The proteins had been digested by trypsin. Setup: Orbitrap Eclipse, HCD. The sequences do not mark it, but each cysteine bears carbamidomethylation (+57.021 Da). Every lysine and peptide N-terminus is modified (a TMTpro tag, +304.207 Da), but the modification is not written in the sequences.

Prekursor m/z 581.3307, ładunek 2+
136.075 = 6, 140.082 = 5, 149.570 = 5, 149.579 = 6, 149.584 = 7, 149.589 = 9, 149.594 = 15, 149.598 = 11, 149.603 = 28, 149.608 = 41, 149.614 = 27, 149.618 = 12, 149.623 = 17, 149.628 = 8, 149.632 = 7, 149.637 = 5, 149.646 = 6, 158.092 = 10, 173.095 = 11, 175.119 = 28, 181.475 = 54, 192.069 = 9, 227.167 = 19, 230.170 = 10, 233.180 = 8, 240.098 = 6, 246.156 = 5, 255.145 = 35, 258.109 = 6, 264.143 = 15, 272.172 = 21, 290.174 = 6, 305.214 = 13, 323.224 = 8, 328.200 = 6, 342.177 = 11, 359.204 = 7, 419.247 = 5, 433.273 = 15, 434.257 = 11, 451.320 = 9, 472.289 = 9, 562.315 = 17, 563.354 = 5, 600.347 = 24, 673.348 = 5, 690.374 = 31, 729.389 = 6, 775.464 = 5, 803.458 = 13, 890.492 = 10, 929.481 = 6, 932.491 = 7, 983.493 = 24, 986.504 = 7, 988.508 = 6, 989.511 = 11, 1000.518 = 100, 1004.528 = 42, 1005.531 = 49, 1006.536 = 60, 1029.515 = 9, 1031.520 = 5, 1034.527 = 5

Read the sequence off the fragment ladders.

Given a precursor m/z of 581.3307 and a charge of 2+, the neutral mass equals 1160.647 Da.

Reading from the C-terminal end, the y series starts at water plus a proton (19.018):
y1 175.119: +156.101 = R
y2 272.172: +97.053 = P
y3 359.204: +87.032 = S
y4 472.289: +113.085 = L/I
y5 600.347: +128.058 = Q
y6 729.389: +129.042 = E
Gap from the last y ion to MH+: 432.27 = Q with the terminal +304.21

For the b series, read from the N-terminus and start from a proton (1.007):
b1 433.273: +432.266 = Q with the terminal +304.21
b2 562.315: +129.042 = E
b3 690.374: +128.059 = Q
b4 803.458: +113.084 = L/I
b5 890.492: +87.034 = S
Difference between MH+ less water and the last b ion: 253.15 = a gap that could be P + R

The peptide comes out as QEQLSPR, calculated mass 1160.647 Da. These steps cannot tell L from I.

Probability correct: 0.99
Peak identities: 175.119: y1, 272.172: y2, 359.204: y3, 472.289: y4, 600.347: y5, 729.389: y6, 433.273: b1, 562.315: b2, 690.374: b3, 803.458: b4, 890.492: b5, 158.092: y1-NH3, 255.145: y2-NH3, 342.177: y3-NH3, 673.348: b3-NH3, 775.464: a4, 305.214: whole tag